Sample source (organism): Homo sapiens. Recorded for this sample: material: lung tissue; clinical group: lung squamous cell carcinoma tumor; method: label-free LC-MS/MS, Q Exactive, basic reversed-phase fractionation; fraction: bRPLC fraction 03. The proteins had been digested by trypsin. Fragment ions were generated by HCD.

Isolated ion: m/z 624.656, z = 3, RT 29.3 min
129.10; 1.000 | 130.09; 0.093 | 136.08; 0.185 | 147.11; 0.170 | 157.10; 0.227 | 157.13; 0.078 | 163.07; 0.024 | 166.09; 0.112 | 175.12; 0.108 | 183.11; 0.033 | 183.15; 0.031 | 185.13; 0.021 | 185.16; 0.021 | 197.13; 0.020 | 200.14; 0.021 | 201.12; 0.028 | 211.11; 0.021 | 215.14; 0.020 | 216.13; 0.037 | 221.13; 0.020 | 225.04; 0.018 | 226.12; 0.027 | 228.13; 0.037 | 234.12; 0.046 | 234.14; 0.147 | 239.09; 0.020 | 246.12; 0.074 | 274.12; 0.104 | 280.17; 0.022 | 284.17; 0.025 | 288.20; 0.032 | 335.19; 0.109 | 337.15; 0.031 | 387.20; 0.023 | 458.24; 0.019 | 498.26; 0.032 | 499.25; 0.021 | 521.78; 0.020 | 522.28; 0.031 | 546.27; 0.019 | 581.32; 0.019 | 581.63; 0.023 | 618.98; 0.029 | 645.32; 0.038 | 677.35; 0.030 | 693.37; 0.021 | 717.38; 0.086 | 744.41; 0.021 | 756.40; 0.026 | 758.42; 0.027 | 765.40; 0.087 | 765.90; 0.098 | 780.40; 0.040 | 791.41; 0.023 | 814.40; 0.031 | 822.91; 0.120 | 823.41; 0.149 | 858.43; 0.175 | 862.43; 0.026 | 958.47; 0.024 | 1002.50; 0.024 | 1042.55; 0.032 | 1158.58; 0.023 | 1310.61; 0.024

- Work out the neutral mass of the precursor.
  The neutral mass is 1870.946 Da, from (m/z − 1.00728) × 3.

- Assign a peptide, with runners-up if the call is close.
  (carb)-IADGSVKREDIFYTSK (99%)

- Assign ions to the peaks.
  129.10 (a1) | 130.09 (y1-NH3) | 136.08 (Y immonium) | 147.11 (y1) | 157.10 (b1) | 200.14 (a2) | 216.13 (y2-H2O) | 228.13 (b2) | 234.14 (y2) | 335.19 (y3) | 498.26 (y4) | 618.98 (p-NH3^3) | 645.32 (y5) | 693.37 (y11^2) | 756.40 (y13-H2O^2) | 765.40 (y13^2) | 765.90 (y13^2+i) | 814.40 (y14-NH3^2) | 822.91 (y14^2) | 823.41 (y14^2+i) | 858.43 (y15^2) | 1158.58 (y9)

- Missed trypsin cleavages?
  missed=2; after K7 and R8.